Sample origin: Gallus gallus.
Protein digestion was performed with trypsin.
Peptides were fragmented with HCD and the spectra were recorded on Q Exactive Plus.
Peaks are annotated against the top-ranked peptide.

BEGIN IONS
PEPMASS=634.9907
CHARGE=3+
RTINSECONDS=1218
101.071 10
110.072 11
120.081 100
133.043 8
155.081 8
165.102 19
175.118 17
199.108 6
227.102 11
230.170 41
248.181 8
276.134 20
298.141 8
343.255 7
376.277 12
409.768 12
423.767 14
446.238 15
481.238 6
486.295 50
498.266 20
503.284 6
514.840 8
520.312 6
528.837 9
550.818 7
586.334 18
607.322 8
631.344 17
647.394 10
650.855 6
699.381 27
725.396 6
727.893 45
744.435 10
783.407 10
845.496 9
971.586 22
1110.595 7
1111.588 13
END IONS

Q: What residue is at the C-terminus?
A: Arginine [R].

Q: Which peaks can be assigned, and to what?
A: 175.118 -> y1; 446.238 -> y4; 971.586 -> y7; 486.295 -> y7(2+); 550.818 -> y8(2+); 586.334 -> y9(2+); 650.855 -> y10(2+); 699.381 -> y11(2+); 727.893 -> y12(2+); 783.407 -> y13-NH3(2+); 155.081 -> GP internal; 199.108 -> PE-CO internal; 227.102 -> PE internal; 276.134 -> FQ internal; 298.141 -> PEA internal; 101.071 -> imm Q; 120.081 -> imm F; 230.170 -> intact tag

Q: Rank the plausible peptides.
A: (+42.01)-MFQGPEAEPAK(+229.16)PSSR [confident]

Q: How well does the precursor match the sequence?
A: The error is -0.3 ppm, given a calculated m/z of 634.9909.

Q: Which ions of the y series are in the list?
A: y1, y4, y7, y8, y9, y10, y11 and y12.